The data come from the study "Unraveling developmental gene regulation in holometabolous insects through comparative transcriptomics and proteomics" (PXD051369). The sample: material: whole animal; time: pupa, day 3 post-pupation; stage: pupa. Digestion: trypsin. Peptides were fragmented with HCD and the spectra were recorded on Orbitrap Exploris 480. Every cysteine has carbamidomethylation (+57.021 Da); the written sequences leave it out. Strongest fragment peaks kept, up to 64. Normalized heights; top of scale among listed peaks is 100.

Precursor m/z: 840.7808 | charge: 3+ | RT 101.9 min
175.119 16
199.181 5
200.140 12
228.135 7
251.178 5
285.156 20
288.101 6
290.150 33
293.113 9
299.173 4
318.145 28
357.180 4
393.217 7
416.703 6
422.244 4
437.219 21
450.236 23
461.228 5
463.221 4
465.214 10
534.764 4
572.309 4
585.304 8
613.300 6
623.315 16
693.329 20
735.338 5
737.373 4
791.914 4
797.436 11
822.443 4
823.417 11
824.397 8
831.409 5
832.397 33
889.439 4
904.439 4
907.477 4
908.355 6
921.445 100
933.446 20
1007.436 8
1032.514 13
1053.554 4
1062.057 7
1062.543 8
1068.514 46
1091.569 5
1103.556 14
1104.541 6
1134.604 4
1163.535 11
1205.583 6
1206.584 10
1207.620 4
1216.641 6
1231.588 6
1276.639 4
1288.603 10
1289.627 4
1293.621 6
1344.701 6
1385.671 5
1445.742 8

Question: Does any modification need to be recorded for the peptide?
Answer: No, there is none to report.

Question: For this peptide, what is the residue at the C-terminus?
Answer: R, that is, arginine.

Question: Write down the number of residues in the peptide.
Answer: Length: 23 residues.

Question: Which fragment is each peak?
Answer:
y7+: 832.397
b3+: 285.156
y8+: 933.446
y1+: 175.119
b6-H2O+: 623.315
y10+: 1103.556
y9+: 1032.514
y13+: 1445.742
y19++: 1062.057
y7++: 416.703
y11+: 1216.641
y12+: 1344.701
y6+: 735.338
y14++: 791.914
int(INE): 357.180
y19-NH3++: 1053.554

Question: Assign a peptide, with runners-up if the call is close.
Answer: GININELALHTQIAVTPSGETWR (0.99)